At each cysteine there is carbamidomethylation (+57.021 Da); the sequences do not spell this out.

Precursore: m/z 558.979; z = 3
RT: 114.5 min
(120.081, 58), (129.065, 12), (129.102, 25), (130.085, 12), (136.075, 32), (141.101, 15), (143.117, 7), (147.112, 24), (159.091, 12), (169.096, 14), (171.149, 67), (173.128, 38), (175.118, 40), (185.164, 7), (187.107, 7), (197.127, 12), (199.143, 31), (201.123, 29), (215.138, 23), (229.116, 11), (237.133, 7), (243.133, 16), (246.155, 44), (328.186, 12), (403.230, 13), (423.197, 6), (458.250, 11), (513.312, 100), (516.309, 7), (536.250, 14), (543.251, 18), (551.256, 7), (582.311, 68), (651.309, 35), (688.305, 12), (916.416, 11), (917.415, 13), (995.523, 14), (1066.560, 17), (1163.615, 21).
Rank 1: VVEIAPATH[Oxidation]LDPQLR (prob. 0.70)
Precursor neutral mass: 1673.915 Da
Peak labels: 141.10: int AP-CO, 169.10: int AP, 171.15: a2, 175.12: y1, 199.14: b2, 201.12: int VE-CO, 215.14: int EI-CO, 229.12: int VE, 243.13: int EI, 328.19: b3, 423.20: int PATH[Oxidation], 513.31: y4, 582.31: y10^2+, 651.31: int PATH[Oxidation]LD, 995.52: y8, 1066.56: y9, 1163.62: y10

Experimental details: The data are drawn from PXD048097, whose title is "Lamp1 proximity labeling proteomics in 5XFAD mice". Organism of origin: Mus musculus. Protease for the digest: trypsin. Fragment spectra were generated by HCD and measured on Q Exactive.